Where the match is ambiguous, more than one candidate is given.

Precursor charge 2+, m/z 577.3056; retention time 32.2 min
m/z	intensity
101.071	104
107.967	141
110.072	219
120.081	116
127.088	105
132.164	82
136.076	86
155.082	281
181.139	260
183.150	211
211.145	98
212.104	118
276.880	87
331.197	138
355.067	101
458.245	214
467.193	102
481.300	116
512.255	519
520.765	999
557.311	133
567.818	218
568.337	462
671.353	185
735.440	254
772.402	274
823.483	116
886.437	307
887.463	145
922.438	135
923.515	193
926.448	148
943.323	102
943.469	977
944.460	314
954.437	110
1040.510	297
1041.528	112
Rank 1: LPGNTNVNYR(+6) (99%)
Mods: a heavy SILAC label on R10
Elemental formula: C43[13C]6H78N16O16
Calculated monoisotopic mass: 1152.5983 Da
Mass error: -1.4 ppm
Intensity explained: 59%
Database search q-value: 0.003
Source protein: Nucleosome-remodeling factor subunit BPTF (BPTF, Q12830)
Observed mass: 1152.597 Da
Residues the ladder does not order: N8-Y9
Peak annotations: 127.088 (internal PG-CO) | 136.076 (immonium Y) | 155.082 (internal PG) | 181.139 (y1) | 183.150 (a2) | 211.145 (b2) | 458.245 (y3) | 512.255 (y9-NH3^2) | 520.765 (y9^2) | 557.311 (y4) | 671.353 (y5) | 772.402 (y6) | 886.437 (y7) | 926.448 (y8-NH3) | 943.469 (y8) | 1040.510 (y9)

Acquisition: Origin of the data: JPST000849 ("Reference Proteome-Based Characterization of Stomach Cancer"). The sample originates from Homo sapiens. The sample: strain: MKN-74; material: cells; health: stomach cancer; fraction: fraction 7. The protease used was trypsin. Tandem mass spectra were obtained on Q Exactive by means of HCD fragmentation.